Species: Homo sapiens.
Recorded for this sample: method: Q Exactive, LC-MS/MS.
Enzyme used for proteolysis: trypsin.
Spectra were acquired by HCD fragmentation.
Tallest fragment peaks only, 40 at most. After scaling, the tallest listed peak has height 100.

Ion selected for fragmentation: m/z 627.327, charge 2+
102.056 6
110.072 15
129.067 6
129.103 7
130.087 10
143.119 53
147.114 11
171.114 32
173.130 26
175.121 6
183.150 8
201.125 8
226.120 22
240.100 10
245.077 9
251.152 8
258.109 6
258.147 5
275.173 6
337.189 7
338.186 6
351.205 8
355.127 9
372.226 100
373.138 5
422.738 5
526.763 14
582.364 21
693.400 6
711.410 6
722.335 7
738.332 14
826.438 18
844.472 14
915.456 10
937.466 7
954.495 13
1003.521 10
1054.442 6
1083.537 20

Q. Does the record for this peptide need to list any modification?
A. None.

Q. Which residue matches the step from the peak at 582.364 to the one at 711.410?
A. The gap comes to 129.046. The residue that fits is glutamate (E), residue mass 129.043.

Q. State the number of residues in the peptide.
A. Its length is 11 residues.

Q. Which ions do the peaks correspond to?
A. 147.114 -> y(1) +K | 275.173 -> y(2) +Q | 372.226 -> y(3) +P | 582.364 -> y(5) +PI | 711.410 -> y(6) +E | 826.438 -> y(7) +D | 954.495 -> y(8) +Q | 1083.537 -> y(9) +E | 171.114 -> b(2) +AV | 129.103 -> y(1)-H2O | 130.087 -> y(1)-NH3 | 258.147 -> y(2)-NH3 | 693.400 -> y(6)-H2O | 937.466 -> y(8)-NH3 | 143.119 -> a(2) | 226.120 -> PQ internal | 240.100 -> EQ-H2O internal | 245.077 -> DE internal | 258.109 -> EQ internal | 355.127 -> EQD-H2O internal | 373.138 -> EQD internal | 102.056 -> E immonium

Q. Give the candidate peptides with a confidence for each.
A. AVEQDEPIPQK
Match confidence: 0.99

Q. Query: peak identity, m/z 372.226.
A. The signal at m/z 372.226 is annotated y(3): the last 3 residues (PQK), charge 1+.